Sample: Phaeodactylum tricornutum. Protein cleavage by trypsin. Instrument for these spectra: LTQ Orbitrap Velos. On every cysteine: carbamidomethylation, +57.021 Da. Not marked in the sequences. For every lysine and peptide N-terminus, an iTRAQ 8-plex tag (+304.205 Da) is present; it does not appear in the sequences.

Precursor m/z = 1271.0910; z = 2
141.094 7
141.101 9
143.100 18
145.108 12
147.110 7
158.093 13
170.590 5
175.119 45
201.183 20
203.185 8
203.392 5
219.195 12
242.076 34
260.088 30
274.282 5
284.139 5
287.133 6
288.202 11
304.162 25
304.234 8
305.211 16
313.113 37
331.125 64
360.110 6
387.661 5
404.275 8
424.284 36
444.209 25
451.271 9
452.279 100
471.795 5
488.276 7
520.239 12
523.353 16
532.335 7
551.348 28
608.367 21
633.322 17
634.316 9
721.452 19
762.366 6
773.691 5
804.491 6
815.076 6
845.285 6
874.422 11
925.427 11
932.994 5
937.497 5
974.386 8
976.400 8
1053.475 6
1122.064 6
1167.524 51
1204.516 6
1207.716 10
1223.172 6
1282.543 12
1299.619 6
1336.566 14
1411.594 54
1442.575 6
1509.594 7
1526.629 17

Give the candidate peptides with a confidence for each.
FVGLM[Oxidation]FDEDNQYELSEER
Assignment confidence: 99%

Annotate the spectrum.
175.119 y1+ +R, 304.162 y2+ +E, 520.239 y4+ +SE, 633.322 y5+ +L, 762.366 y6+ +E, 925.427 y7+ +Y, 1053.475 y8+ +Q, 1167.524 y9+ +N, 1282.543 y10+ +D, 1411.594 y11+ +E, 1526.629 y12+ +D, 452.279 b1+ +F, 551.348 b2+ +V, 608.367 b3+ +G, 721.452 b4+ +L, 158.093 y1-NH3+, 287.133 y2-NH3+, 1509.594 y12-NH3+, 804.491 b5-CH4SO+, 424.284 a1+, 523.353 a2+, 305.211 tag ion